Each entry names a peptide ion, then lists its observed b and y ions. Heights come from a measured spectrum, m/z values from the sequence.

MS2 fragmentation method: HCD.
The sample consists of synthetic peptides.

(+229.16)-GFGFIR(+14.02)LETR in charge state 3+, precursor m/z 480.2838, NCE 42
> 175.119 560 "y(1)"
> 276.167 1000 "y(2)"
> 287.192 140 "b(1)"
> 344.709 20 "y(5)²⁺"
> 401.251 20 "y(6)²⁺"
> 405.209 150 "y(3)"
> 434.260 150 "b(2)"
> 461.279 110 "b(6)²⁺"
> 474.785 10 "y(7)²⁺"
> 491.282 570 "b(3)"
> 503.296 40 "y(8)²⁺"
> 517.821 20 "b(7)²⁺"
> 518.293 290 "y(4)"
> 576.830 20 "y(9)²⁺"
> 582.342 100 "b(8)²⁺"
> 638.350 380 "b(4)"
> 751.434 60 "b(5)"

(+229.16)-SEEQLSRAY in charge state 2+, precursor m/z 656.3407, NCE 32
> 182.081 200 "y(1)"
> 253.118 200 "y(2)"
> 317.202 170 "b(1)"
> 409.219 90 "y(3)"
> 446.245 340 "b(2)"
> 496.251 130 "y(4)"
> 530.285 1000 "b(7)²⁺"
> 565.804 290 "b(8)²⁺"
> 609.336 100 "y(5)"
> 703.346 990 "b(4)"
> 737.394 400 "y(6)"
> 816.430 580 "b(5)"
> 866.437 370 "y(7)"
> 903.462 350 "b(6)"
> 995.479 250 "y(8)"

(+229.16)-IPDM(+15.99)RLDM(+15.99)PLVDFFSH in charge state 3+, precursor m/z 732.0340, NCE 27
> 156.077 1000 "y(1)"
> 243.109 639 "y(2)"
> 343.254 333 "b(1)"
> 390.177 111 "y(3)"
> 537.246 250 "y(4)"
> 543.794 444 "b(7)²⁺"
> 555.334 806 "b(3)"
> 617.312 83 "b(8)²⁺"
> 652.273 83 "y(5)"
> 702.369 56 "b(4)"
> 722.380 83 "b(10)²⁺"
> 771.915 111 "b(11)²⁺"
> 820.384 417 "y(13)²⁺"
> 829.428 444 "b(12)²⁺"
> 902.962 194 "b(13)²⁺"
> 926.424 83 "y(15)²⁺"
> 961.478 56 "y(8)"
> 976.497 278 "b(14)²⁺"
> 1020.013 389 "b(15)²⁺"
> 1108.513 83 "y(9)"

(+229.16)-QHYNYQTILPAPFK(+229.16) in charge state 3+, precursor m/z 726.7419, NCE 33
> 310.702 659 "y(3)²⁺"
> 329.679 23 "b(3)²⁺"
> 346.221 45 "y(4)²⁺"
> 358.229 45 "b(1)"
> 376.276 295 "y(1)"
> 386.701 364 "b(4)²⁺"
> 394.747 91 "y(5)²⁺"
> 451.289 68 "y(6)²⁺"
> 468.232 364 "b(5)²⁺"
> 495.288 136 "b(2)"
> 523.344 136 "y(2)"
> 532.262 727 "b(6)²⁺"
> 582.785 727 "b(7)²⁺"
> 620.397 1000 "y(3)"
> 639.327 68 "b(8)²⁺"
> 658.351 91 "b(3)"
> 691.434 159 "y(4)"
> 772.394 114 "b(4)"
> 788.487 955 "y(5)"
> 901.571 114 "y(6)"
> 935.457 91 "b(5)"
> 1063.516 45 "b(6)"
> 1164.564 23 "b(7)"
> 1277.648 45 "b(8)"
> 1390.732 23 "b(9)"

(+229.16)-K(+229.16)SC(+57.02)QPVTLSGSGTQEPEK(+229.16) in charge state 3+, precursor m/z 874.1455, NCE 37
> 301.689 70 "y(3)²⁺"
> 376.276 310 "y(1)"
> 417.749 90 "b(3)²⁺"
> 481.778 660 "b(4)²⁺"
> 505.318 70 "y(2)"
> 530.305 210 "b(5)²⁺"
> 579.839 570 "b(6)²⁺"
> 587.428 150 "b(1)"
> 602.371 1000 "y(3)"
> 630.363 560 "b(7)²⁺"
> 686.905 140 "b(8)²⁺"
> 730.421 130 "b(9)²⁺"
> 731.414 210 "y(4)"
> 758.932 60 "b(10)²⁺"
> 802.448 80 "b(11)²⁺"
> 830.958 40 "b(12)²⁺"
> 834.491 40 "b(3)"
> 859.472 110 "y(5)"
> 960.520 40 "y(6)"
> 962.549 220 "b(4)"
> 1017.541 80 "y(7)"
> 1104.573 30 "y(8)"
> 1158.671 40 "b(6)"
> 1161.595 90 "y(9)"
> 1248.627 110 "y(10)"
> 1361.711 40 "y(11)"
> 1462.759 40 "y(12)"

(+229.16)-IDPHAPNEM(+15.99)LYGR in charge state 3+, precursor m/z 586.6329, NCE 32
> 175.119 20 "y(1)"
> 232.140 20 "y(2)"
> 343.254 40 "b(1)"
> 346.700 210 "b(4)²⁺"
> 382.219 60 "b(5)²⁺"
> 395.204 20 "y(3)"
> 458.281 1000 "b(2)"
> 498.234 130 "y(8)²⁺"
> 508.288 20 "y(4)"
> 533.753 40 "y(9)²⁺"
> 555.334 140 "b(3)"
> 602.282 70 "y(10)²⁺"
> 625.805 10 "b(9)²⁺"
> 650.809 230 "y(11)²⁺"
> 655.323 20 "y(5)"
> 692.393 80 "b(4)"
> 763.430 70 "b(5)"
> 784.366 20 "y(6)"
> 898.409 40 "y(7)"
> 995.461 270 "y(8)"
> 1066.499 120 "y(9)"

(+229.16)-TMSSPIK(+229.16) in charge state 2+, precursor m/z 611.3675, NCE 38
> 331.218 510 "b(1)"
> 376.276 1000 "y(1)"
> 462.258 300 "b(2)"
> 489.360 60 "y(2)"
> 549.290 320 "b(3)"
> 586.413 840 "y(3)"
> 636.322 490 "b(4)"
> 673.445 240 "y(4)"
> 733.375 30 "b(5)"
> 760.477 290 "y(5)"
> 846.459 160 "b(6)"
> 891.517 180 "y(6)"

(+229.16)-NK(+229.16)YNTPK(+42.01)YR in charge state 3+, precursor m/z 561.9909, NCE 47
> 175.119 1000 "y(1)"
> 303.174 50 "y(4)²⁺"
> 338.182 180 "y(2)"
> 344.213 350 "b(1)"
> 351.239 230 "b(2)²⁺"
> 432.771 220 "b(3)²⁺"
> 489.792 740 "b(4)²⁺"
> 508.288 90 "y(3)"
> 540.316 260 "b(5)²⁺"
> 588.843 60 "b(6)²⁺"
> 605.341 510 "y(4)"
> 706.388 150 "y(5)"
> 820.431 150 "y(6)"
> 978.577 100 "b(4)"
> 983.495 100 "y(7)"